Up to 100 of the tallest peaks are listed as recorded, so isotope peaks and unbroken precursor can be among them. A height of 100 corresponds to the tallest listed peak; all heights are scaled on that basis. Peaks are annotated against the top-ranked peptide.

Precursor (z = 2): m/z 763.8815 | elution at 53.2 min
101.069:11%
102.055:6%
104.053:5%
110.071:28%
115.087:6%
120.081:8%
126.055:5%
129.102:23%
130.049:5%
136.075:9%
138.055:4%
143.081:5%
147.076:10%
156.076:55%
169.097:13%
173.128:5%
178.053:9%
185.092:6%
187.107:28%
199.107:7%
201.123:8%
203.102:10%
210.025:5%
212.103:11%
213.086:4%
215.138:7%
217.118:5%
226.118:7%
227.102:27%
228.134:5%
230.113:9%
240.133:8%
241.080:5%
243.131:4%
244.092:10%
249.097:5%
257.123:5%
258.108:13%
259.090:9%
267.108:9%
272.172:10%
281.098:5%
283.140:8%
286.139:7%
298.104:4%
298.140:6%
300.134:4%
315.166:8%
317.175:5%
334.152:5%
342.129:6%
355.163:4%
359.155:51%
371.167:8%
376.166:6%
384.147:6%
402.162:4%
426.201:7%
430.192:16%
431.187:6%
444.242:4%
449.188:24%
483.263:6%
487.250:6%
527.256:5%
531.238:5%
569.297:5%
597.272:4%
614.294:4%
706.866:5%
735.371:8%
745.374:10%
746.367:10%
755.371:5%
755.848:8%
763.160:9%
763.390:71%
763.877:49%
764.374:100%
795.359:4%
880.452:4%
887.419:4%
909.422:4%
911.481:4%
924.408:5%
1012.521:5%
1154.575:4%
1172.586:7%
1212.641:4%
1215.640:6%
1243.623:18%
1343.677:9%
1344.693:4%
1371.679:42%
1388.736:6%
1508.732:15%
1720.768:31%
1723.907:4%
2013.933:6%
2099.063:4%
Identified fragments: y1 = 156.08, y4 = 426.20, y5 = 527.26, y8 = 911.48, y9 = 1012.52, y11 = 1212.64, b1 = 130.05, b4 = 402.16, b8 = 887.42, b11 = 1172.59, b12 = 1243.62, b13 = 1371.68, y2-NH3 = 267.11, b3-NH3 = 298.10, b4-H2O = 384.15, b11-H2O = 1154.58, a1 = 102.06, precursor-NH3++ = 755.37, precursor++ = 763.88, Imm-H = 110.07
ID: [Acetyl]-SGQSLTDRITAAQH, probability 95%
Chemical formula: C62H103N21O24; Monoisotopic mass: 1525.7485 Da; Explained intensity: 24%; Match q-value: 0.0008; Source protein: Phosphatidylinositol-binding clathrin assembly protein (Picalm, Q7M6Y3); Location: 2-15; Measured neutral mass: 1525.748 Da

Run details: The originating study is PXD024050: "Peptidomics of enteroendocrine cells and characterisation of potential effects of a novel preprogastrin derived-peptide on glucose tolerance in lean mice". This sample is of Mus musculus origin. Protease digestion: not performed. Measurements were performed with Q Exactive as the instrument.